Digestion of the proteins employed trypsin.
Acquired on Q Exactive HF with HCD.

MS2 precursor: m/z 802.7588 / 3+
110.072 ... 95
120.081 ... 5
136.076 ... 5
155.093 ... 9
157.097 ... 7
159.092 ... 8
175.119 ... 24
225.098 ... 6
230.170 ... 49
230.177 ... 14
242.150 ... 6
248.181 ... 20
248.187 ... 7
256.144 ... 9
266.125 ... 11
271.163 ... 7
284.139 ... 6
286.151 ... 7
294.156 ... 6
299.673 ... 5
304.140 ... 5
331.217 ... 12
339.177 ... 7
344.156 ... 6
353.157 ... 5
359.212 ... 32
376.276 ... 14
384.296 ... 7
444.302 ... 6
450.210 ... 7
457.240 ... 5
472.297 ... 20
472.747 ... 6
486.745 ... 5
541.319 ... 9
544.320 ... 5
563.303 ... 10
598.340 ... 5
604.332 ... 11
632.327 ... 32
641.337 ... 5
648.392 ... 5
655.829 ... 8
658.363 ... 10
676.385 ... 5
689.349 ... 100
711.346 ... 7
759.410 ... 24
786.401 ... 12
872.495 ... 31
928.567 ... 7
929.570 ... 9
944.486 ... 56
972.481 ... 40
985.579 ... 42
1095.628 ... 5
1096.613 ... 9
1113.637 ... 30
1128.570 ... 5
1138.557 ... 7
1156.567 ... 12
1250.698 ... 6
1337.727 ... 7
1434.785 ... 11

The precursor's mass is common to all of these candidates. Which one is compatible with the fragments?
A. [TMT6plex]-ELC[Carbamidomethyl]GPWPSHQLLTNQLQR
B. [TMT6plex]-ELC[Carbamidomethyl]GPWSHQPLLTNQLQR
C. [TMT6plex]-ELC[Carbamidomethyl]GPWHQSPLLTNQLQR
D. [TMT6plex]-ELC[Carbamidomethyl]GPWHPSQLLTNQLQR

A

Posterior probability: 99%
Ions assigned:
y1: 175.119
y4: 544.320
y5: 658.363
y6: 759.410
y7: 872.495
y8: 985.579
y9: 1113.637
y10: 1250.698
y11: 1337.727
y12: 1434.785
b1: 359.212
b2: 472.297
b3: 632.327
b4: 689.349
b5: 786.401
b6: 972.481
b8: 1156.567
b10++: 711.346
y2-NH3: 286.151
y5-NH3: 641.337
y9-H2O: 1095.628
y9-NH3: 1096.613
b8-H2O: 1138.557
a1: 331.217
a2: 444.302
a3: 604.332
a6: 944.486
a8: 1128.570
int SH: 225.098
int QL: 242.150
int PW-CO: 256.144
int HQ: 266.125
int PW: 284.139
int TNQ: 344.156
int SHQ: 353.157
int PSHQ: 450.210
int LTNQ: 457.240
Imm-H: 110.072
Imm-W: 159.092
whole tag: 230.170